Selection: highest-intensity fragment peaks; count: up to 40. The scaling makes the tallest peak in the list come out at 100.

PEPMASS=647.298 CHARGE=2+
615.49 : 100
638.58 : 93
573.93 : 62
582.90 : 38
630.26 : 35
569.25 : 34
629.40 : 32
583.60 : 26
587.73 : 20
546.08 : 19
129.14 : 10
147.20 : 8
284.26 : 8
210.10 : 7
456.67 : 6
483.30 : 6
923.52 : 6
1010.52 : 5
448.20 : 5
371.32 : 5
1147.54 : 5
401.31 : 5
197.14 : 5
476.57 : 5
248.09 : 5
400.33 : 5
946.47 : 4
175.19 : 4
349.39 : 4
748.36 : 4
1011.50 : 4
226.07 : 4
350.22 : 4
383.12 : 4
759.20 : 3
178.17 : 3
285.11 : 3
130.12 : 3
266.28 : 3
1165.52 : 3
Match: EFRDEVM(+15.99)SHK, probability 90%
Backbone bonds with an ion: 4 of 9; Measured neutral mass: 1292.581 Da
Annotated peaks:
129.14  y1-H2O
147.20  y1
266.28  y2-H2O
284.26  y2
371.32  y3
573.93  y9-H2O^2+
582.90  y9^2+
638.58  p-H2O^2+
748.36  a6
923.52  b7
1010.52  b8
1011.50  b8 isotope
1147.54  b9

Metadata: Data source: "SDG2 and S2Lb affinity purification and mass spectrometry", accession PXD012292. The material is from Arabidopsis thaliana. Recorded for this sample: material: seedlings; time: 10 days old. Enzyme: trypsin. Acquisition was done on Orbitrap Fusion. Fragment m/z values are accurate only to about 0.5.